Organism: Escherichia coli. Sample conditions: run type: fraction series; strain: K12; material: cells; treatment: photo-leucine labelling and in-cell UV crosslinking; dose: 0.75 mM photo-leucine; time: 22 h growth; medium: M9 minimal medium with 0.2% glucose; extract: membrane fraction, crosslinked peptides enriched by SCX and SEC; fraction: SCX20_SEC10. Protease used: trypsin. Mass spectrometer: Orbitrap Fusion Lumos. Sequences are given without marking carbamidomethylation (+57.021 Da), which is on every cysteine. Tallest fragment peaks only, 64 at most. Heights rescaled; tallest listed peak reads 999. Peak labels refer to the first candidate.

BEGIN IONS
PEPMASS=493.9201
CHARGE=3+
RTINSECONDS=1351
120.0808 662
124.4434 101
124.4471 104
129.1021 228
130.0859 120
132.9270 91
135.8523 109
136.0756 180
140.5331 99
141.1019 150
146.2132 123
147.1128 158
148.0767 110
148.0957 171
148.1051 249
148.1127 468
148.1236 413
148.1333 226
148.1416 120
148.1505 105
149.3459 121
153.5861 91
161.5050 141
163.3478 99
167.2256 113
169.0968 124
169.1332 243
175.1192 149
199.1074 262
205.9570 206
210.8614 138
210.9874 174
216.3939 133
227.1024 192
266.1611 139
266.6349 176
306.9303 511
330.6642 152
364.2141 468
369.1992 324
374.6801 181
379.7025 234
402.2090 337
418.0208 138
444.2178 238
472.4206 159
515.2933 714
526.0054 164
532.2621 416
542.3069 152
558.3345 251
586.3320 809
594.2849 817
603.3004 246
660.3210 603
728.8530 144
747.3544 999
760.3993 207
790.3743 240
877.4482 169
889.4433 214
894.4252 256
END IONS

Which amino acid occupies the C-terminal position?
Arginine (R)

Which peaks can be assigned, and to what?
- y7, 747.3544
- b6, 586.3320
- b5, 515.2933
- F immonium, 120.0808
- y6, 660.3210
- y4, 532.2621
- b4, 402.2090
- y3, 369.1992
- y8, 894.4252
- a6, 558.3345
- y5, 603.3004
- Y immonium, 136.0756
- y4^2, 266.6349
- b9, 877.4482
- y6^2, 330.6642
- y1, 175.1192

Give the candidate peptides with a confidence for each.
RSGTIAFSGAYHGR
ID confidence: 99%
Lower-ranked matches: nothing close

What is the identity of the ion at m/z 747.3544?
m/z 747.3544: y7, the last 7 residues (SGAYHGR), charge 1+.

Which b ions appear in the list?
b4, b5, b6 and b9.

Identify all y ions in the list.
y1, y3, y4, y5, y6, y7 and y8.

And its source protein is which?
4-aminobutyrate aminotransferase GabT (gabT, P22256), residues 128 to 141.